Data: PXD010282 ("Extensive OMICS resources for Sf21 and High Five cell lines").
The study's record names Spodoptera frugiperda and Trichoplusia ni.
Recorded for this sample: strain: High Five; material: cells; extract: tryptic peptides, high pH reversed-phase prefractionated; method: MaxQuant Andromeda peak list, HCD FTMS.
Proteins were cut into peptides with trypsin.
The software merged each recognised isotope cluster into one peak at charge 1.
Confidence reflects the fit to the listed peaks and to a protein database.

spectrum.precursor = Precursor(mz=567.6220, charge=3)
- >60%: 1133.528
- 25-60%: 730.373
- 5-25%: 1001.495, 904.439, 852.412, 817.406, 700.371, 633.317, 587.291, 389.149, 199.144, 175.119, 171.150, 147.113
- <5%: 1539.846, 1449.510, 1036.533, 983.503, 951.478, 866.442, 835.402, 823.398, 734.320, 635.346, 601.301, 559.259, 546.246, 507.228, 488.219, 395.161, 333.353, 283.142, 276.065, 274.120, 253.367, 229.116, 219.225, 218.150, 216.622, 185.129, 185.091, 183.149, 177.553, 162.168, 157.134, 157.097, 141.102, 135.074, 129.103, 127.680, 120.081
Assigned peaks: 129.103: y1-H2O, 147.113: y1, 171.150: a2, 199.144: b2, 218.150: y2, 283.142: internal PGQ, 389.149: internal IC(+57.02)D, 488.219: internal VIC(+57.02)D, 587.291: b5, 633.317: y6, 700.371: b6, 730.373: y7, 817.406: y8, 866.442: b8-H2O, 904.439: y9, 1001.495: y10
Candidate: VVIC(+57.02)DLPSSPGQETAK
Estimated probability: 99%
PTMs: carbamidomethylation on C4
Theoretical neutral mass: 1699.8451 Da
Error: -0.5 ppm
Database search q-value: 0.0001
Residues whose order the peaks leave open: I3-D5, G11-T14